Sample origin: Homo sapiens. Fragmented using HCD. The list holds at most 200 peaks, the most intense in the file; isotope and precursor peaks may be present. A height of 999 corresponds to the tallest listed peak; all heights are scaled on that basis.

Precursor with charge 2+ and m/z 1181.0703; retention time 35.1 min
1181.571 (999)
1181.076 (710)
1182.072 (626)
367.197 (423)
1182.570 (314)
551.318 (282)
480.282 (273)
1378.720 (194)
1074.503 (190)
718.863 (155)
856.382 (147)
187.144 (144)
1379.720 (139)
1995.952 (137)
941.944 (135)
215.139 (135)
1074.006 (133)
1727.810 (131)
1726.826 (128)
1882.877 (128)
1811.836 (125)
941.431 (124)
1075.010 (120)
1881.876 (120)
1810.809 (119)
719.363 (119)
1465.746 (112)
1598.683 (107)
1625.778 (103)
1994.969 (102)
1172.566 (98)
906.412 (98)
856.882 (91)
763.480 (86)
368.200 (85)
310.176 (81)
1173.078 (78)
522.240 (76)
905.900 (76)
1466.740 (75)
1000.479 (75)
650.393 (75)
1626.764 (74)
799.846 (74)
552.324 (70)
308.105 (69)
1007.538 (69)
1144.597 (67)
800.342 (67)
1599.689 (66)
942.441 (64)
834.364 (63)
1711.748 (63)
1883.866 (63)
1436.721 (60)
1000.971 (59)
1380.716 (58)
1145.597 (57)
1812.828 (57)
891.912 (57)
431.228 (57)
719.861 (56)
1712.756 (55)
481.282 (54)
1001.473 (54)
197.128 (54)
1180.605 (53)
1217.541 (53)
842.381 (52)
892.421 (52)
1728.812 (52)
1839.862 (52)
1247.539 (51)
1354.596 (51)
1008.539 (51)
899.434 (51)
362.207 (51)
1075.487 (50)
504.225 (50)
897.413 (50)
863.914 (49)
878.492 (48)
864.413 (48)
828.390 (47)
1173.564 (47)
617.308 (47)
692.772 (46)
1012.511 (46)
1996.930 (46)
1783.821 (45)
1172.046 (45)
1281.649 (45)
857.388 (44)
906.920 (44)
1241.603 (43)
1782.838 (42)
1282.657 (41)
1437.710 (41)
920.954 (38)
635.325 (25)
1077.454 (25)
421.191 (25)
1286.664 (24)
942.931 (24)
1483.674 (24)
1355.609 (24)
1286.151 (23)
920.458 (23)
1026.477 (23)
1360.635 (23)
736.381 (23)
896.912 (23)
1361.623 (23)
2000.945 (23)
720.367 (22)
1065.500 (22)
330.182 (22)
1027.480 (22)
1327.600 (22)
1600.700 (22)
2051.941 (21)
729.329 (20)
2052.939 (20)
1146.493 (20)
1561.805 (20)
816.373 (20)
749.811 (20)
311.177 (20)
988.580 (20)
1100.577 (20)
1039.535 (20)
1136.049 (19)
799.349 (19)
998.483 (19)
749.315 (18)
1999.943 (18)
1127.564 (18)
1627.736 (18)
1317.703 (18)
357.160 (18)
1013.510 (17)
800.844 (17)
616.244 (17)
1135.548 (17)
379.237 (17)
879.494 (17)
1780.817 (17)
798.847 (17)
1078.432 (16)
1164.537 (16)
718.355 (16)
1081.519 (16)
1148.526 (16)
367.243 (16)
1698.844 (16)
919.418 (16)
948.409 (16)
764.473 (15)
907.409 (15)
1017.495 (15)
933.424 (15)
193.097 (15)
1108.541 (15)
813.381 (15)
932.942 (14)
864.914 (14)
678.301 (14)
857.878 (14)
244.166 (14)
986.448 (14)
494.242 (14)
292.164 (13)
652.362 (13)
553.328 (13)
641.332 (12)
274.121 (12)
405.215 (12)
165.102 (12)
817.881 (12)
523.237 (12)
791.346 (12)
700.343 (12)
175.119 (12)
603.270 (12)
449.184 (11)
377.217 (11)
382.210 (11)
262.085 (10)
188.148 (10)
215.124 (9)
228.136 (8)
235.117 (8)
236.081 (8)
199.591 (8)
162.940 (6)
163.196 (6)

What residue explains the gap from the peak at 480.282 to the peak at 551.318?
With a residue mass of 71.037, alanine (A) matches the gap of 71.036.

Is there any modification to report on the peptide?
Yes, record carbamidomethylation on C4 and carbamidomethylation on C7.

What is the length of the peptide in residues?
A total of 20 residues.

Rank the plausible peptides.
TIFC[+57.0215]LTC[+57.0215]SPHHEDLVAIGYK, probability 0.99

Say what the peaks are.
mz,ion
187.144,a(2)
188.148,a(2) isotope
197.128,b(2)-H2O
215.139,b(2)
235.117,internal PH
262.085,internal TC[+57.0215]
274.121,internal C[+57.0215]L
292.164,y(2)-H2O
308.105,internal FC[+57.0215]
310.176,y(2)
311.177,y(2) isotope
362.207,b(3)
367.197,y(3)
368.200,y(3) isotope
405.215,internal AIGY
421.191,internal IFC[+57.0215]
480.282,y(4)
481.282,y(4) isotope
494.242,a(4)
504.225,b(4)-H2O
522.240,b(4)
551.318,y(5)
552.324,y(5) isotope
553.328,y(5) 2nd isotope
616.244,internal PHHED
617.308,b(5)-H2O
635.325,b(5)
641.332,y(11)^2+
650.393,y(6)
718.355,b(6)-H2O
729.329,internal PHHEDL
736.381,b(6)
763.480,y(7)
799.846,b(13)^2+
800.342,b(13)^2+ isotope
800.844,b(13)^2+ 2nd isotope
813.381,y(14)^2+
856.382,b(14)^2+
856.882,b(14)^2+ isotope
857.388,b(14)^2+ 2nd isotope
863.914,y(15)^2+
864.413,y(15)^2+ isotope
864.914,y(15)^2+ 2nd isotope
878.492,y(8)
879.494,y(8) isotope
896.912,b(15)-H2O^2+
905.900,b(15)^2+
920.458,y(16)^2+
920.954,y(16)^2+ isotope
941.431,b(16)^2+
1000.479,y(17)^2+
1007.538,y(9)
1008.539,y(9) isotope
1017.495,b(18)-H2O^2+
1026.477,b(18)^2+
1065.500,y(18)-NH3^2+
1074.006,y(18)^2+
1074.503,y(18)^2+ isotope
1075.010,y(18)^2+ 2nd isotope
1127.564,y(10)-NH3
1144.597,y(10)
1145.597,y(10) isotope
1172.046,parent-H2O^2+
1172.566,parent-NH3^2+
1181.076,parent^2+
1181.571,parent^2+ isotope
1182.072,parent^2+ 2nd isotope
1182.570,parent^2+ 3rd isotope
1217.541,b(10)
1281.649,y(11)
1282.657,y(11) isotope
1354.596,b(11)
1355.609,b(11) isotope
1378.720,y(12)
1379.720,y(12) isotope
1380.716,y(12) 2nd isotope
1465.746,y(13)
1466.740,y(13) isotope
1483.674,b(12)
1598.683,b(13)
1599.689,b(13) isotope
1600.700,b(13) 2nd isotope
1625.778,y(14)
1711.748,b(14)
1712.756,b(14) isotope
1726.826,y(15)
1782.838,a(15)
1810.809,b(15)
1881.876,b(16)
1882.877,b(16) isotope
1883.866,b(16) 2nd isotope
1994.969,b(17)
1999.943,y(17)
2000.945,y(17) isotope
2051.941,b(18)
2052.939,b(18) isotope

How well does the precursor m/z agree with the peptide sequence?
Calculated m/z: 1181.0719; error: -1.4 ppm.

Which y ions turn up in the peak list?
y2, y3, y4, y5, y6, y7, y8, y9, y10, y11, y12, y13, y14, y15, y16, y17 and y18.

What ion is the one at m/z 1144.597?
At m/z 1144.597 the ion is y(10), which denotes the last 10 residues (HEDLVAIGYK), charge 1+.